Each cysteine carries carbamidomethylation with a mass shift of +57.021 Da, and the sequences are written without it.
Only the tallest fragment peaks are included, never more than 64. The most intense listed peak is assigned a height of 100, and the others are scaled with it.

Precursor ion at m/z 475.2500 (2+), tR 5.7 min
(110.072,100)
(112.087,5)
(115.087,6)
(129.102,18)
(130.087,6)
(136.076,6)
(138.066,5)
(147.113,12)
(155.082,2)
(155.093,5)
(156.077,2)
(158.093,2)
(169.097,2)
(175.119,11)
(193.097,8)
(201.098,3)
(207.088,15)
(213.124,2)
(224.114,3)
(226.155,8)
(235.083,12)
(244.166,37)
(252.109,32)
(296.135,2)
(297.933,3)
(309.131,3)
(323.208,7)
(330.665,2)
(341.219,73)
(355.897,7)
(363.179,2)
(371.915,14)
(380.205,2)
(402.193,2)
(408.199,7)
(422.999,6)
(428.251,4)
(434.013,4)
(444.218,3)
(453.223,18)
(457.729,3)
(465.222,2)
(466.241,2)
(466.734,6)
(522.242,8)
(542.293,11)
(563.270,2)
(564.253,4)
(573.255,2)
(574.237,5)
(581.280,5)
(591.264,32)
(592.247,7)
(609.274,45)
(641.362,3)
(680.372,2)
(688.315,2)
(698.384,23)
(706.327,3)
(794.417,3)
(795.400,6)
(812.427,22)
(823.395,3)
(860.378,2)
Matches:
- HNGVGGSPPK: 99%
Modified residues: none
Chemical formula: C40H64N14O13
Monoisotopic mass: 948.4777 Da
Mass error: +8.1 ppm
Explained intensity: 77%
Cleavages seen: 9 of 9
Precursor neutral mass: 948.485 Da
Residues whose order the peaks leave open: none
Assigned peaks: {"110.07": "immonium H", "129.10": "y1-H2O", "130.09": "y1-NH3", "147.11": "y1", "224.11": "a2", "226.16": "y2-H2O", "235.08": "b2-NH3", "244.17": "y2", "252.11": "b2", "296.14": "b7-H2O^2", "309.13": "b3", "323.21": "y3-H2O", "341.22": "y3", "380.21": "a4", "402.19": "b9^2", "408.20": "b4", "428.25": "y4", "465.22": "b5", "466.24": "precursor-H2O^2", "466.73": "precursor-NH3^2", "522.24": "b6", "542.29": "y6", "581.28": "a7", "591.26": "b7-H2O", "592.25": "b7-NH3", "609.27": "b7", "641.36": "y7", "680.37": "y8-H2O", "688.32": "b8-H2O", "698.38": "y8", "706.33": "b8", "794.42": "y9-H2O", "795.40": "y9-NH3", "812.43": "y9"}

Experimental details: The analysed material came from Homo sapiens. Conditions of this sample: strain: HEK293; material: cells; fraction: 12. The protease used was trypsin. The technique used to fragment the peptides was HCD.